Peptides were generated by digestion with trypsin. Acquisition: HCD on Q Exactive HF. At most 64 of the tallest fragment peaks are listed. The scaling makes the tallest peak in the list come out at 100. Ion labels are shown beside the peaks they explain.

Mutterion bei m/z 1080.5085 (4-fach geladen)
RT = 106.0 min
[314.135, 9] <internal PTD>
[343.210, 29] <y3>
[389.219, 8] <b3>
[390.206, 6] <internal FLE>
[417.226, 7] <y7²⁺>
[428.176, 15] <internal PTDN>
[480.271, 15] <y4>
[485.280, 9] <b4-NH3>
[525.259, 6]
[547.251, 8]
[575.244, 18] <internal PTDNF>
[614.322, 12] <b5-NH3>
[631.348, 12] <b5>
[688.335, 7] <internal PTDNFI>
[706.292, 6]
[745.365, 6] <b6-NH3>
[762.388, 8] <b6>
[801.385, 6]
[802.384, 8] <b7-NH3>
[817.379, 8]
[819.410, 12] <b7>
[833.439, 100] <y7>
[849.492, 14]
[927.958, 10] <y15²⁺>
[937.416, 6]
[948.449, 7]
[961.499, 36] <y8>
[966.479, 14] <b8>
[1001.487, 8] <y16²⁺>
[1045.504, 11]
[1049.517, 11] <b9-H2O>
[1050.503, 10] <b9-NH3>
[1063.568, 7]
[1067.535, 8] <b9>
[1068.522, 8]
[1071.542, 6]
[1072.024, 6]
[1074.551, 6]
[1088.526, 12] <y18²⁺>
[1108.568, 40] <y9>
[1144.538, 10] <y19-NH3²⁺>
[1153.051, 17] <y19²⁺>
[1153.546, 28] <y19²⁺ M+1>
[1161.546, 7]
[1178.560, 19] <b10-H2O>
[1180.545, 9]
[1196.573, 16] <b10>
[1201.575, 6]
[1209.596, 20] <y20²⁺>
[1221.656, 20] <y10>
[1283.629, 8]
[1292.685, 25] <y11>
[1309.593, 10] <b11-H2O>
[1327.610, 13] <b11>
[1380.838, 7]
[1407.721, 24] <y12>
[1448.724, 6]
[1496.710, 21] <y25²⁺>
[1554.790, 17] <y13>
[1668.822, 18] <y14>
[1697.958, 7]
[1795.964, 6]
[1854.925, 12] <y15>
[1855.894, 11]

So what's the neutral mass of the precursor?
4318.005 Da, calculated as (m/z − 1.00728) × 4.

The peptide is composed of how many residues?
The peptide is 36 residues long.

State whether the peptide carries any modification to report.
None.

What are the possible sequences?
QIFLEMGFTEMPTDNFIESSFWNFDALFQPQQHPAR
Assignment confidence: 0.99

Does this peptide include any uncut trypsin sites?
Count: 0.

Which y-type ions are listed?
y3, y4, y7, y8, y9, y10, y11, y12, y13, y14, y15, y16, y18, y19, y20 and y25.

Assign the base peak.
m/z 833.439 is due to y7, that is, the last 7 residues (PQQHPAR), charge 1+.